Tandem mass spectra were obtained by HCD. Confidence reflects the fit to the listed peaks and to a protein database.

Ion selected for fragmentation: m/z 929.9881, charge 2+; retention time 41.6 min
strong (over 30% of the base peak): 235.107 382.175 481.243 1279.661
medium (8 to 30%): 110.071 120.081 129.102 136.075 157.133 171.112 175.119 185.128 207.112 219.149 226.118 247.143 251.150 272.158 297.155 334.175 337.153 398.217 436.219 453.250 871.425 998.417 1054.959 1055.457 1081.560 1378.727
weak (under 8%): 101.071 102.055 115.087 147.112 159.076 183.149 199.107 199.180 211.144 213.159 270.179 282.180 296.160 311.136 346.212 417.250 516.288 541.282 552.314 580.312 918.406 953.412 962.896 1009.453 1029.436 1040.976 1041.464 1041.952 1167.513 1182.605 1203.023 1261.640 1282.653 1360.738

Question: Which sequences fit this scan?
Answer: AYFVVPTPLPEENVQR (confidence 0.99)

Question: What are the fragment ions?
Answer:
101.071: imm(Q)
102.055: imm(E)
120.081: imm(F)
136.075: imm(Y)
171.112: PT-CO internal
175.119: y1
183.149: PL-CO internal
199.107: PT internal
207.112: a2
211.144: PL internal
219.149: FV-CO internal
235.107: b2
247.143: FV internal
296.160: PTP internal
311.136: YF internal
346.212: FVV internal
382.175: b3
453.250: a4
481.243: b4
516.288: y4
541.282: y9²⁺
552.314: a5
580.312: b5
871.425: y7
1081.560: y9
1182.605: y10
1261.640: y11-H2O
1279.661: y11
1378.727: y12

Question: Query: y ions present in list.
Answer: y1, y4, y7, y9, y10, y11 and y12.